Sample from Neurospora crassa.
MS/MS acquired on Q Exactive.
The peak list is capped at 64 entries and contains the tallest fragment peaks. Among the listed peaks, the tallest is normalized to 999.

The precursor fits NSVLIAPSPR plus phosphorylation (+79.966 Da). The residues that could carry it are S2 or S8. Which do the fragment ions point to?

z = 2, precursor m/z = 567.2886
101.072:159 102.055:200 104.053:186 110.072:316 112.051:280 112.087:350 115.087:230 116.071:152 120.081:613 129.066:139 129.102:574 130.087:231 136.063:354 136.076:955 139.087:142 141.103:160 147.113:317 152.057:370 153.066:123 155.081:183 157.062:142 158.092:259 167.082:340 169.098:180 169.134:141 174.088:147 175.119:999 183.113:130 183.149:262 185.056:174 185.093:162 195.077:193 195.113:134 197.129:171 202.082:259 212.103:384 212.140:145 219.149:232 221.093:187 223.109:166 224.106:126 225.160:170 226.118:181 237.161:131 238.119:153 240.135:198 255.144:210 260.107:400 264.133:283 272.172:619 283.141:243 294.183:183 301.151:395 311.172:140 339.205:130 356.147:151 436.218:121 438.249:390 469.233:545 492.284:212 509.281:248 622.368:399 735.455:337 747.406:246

The modification is on S8: NSVLIAPS(ph)PR. b2 at 202.082 and b3 at 301.151 can be explained by S8 but not by S2.

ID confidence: 99%
Interpreted peaks: 175.12 y1, 272.17 y2, 622.37 y6-H3PO4, 301.15 b3, 438.25 y4-H3PO4, 112.09 immonium R-NH3, 735.46 y7-H3PO4, 158.09 y1-NH3, 202.08 b2, 509.28 y5-H3PO4, 283.14 b3-H2O, 255.14 y2-NH3, 185.06 b2-NH3, 174.09 a2